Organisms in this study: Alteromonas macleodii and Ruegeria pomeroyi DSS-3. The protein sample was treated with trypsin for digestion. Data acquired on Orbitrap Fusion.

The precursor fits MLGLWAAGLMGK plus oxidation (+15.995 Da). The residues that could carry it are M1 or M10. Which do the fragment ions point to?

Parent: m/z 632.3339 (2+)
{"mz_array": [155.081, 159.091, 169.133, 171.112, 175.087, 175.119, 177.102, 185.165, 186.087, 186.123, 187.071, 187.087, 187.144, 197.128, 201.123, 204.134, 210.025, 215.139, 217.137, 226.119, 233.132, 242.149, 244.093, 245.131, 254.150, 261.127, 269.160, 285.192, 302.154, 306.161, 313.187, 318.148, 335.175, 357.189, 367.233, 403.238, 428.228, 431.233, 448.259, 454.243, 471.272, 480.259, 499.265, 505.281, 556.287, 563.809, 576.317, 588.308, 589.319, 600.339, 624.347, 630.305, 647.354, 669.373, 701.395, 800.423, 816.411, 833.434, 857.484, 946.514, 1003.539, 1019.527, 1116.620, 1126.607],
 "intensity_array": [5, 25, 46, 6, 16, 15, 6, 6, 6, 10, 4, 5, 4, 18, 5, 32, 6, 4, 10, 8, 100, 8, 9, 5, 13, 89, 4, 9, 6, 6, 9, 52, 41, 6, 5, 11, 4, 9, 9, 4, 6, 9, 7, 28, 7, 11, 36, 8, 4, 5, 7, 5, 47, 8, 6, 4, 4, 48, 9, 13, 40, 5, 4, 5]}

Modification at M1 explains b_2 at 261.127, b_3 at 318.148 and y_8 at 833.434; modification at M10 does not. M(ox)LGLWAAGLMGK, modified at M1.

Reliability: very strong, 99%
Ion assignments:
imm(W) 159.091
internal LG 171.112
y_2-H2O 186.123
b_2-CH4SO 197.128
y_2 204.134
internal LM-CO 217.137
a_2 233.132
internal AGL 242.149
internal LM 245.131
b_3-CH4SO 254.150
b_2 261.127
internal GLM 302.154
internal AAGL 313.187
b_3 318.148
y_3 335.175
internal GLW 357.189
b_4-CH4SO 367.233
a_4 403.238
internal GLWA 428.228
b_4 431.233
y_4 448.259
y_5 505.281
y_6 576.317
b_6-CH4SO 624.347
y_7 647.354
b_8 816.411
y_8 833.434
y_9 946.514
y_10 1003.539
y_11 1116.620